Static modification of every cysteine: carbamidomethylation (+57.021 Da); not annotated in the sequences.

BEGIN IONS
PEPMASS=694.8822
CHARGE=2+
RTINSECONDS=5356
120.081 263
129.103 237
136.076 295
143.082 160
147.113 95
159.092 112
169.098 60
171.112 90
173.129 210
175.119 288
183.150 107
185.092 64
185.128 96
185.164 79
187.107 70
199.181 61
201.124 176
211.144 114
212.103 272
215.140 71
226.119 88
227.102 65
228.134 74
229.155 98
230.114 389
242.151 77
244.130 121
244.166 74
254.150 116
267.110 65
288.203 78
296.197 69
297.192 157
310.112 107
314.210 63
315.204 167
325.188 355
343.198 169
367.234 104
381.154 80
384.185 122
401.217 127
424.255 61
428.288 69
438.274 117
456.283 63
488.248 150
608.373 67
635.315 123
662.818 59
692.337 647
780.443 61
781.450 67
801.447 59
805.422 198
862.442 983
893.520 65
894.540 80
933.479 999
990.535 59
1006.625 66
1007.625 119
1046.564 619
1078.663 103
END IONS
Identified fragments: 175.119 y1 | 401.217 y3 | 488.248 y4 | 635.315 y5 | 692.337 y6 | 805.422 y7 | 862.442 y8 | 933.479 y9 | 1046.564 y10 | 143.082 b2 | 230.114 b3 | 343.198 b4 | 456.283 b5 | 384.185 y3-NH3 | 212.103 b3-H2O | 325.188 b4-H2O | 438.274 b5-H2O | 315.204 a4 | 428.288 a5 | 171.112 int GL | 173.129 int SI-CO | 185.092 int SP | 185.128 int LA | 201.124 int SI | 227.102 int PE | 228.134 int GLG | 242.151 int LAG | 296.197 int SIL-H2O | 314.210 int SIL | 120.081 imm. F
Best candidate: AASILAGLGFSPER (high, 99%)
Monoisotopic mass: 1387.7460 Da
Explained intensity: 69%
Bond coverage: 11 of 13

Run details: The sample was obtained from Sporothrix sp. Proteins were subjected to digestion with trypsin. Acquisition details: instrument Orbitrap Exploris 480, fragmentation HCD.